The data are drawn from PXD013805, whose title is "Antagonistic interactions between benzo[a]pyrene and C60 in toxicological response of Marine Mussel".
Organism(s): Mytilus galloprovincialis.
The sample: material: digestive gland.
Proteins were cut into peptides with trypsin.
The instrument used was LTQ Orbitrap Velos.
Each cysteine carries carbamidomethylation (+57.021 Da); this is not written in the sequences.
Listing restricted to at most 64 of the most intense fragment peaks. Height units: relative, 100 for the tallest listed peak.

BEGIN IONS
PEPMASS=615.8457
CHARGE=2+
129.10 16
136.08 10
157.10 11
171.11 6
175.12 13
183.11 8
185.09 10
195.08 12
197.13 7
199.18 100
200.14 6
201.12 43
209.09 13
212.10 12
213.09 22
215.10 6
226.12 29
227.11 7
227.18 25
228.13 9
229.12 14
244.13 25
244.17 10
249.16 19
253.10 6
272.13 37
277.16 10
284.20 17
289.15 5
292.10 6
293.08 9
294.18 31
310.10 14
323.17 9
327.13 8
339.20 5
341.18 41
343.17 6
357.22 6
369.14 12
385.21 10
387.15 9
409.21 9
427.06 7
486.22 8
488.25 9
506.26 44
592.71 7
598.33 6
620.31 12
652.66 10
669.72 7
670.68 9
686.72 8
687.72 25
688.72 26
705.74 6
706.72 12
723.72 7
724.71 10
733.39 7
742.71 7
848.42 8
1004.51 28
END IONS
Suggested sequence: IIGVDINPDKF (99%)
Molecular formula: C57H91N13O17; Theoretical neutral mass: 1229.6656 Da; Intensity explained: 42%; Backbone bonds with an ion: 8 of 10; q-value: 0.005; Measured neutral mass: 1229.677 Da
Annotated peaks: a2 199.18, y4 506.26, internal-PDK 341.18, internal-GVD 272.13, y2 294.18, y9 1004.51, b2 227.18, b3 284.20, y5 620.31, internal-IGVD 385.21, y2-NH3 277.16, y3 409.21, y4-H2O 488.25, internal-NPD 327.13, y7 848.42, y6 733.39, internal-DIN 343.17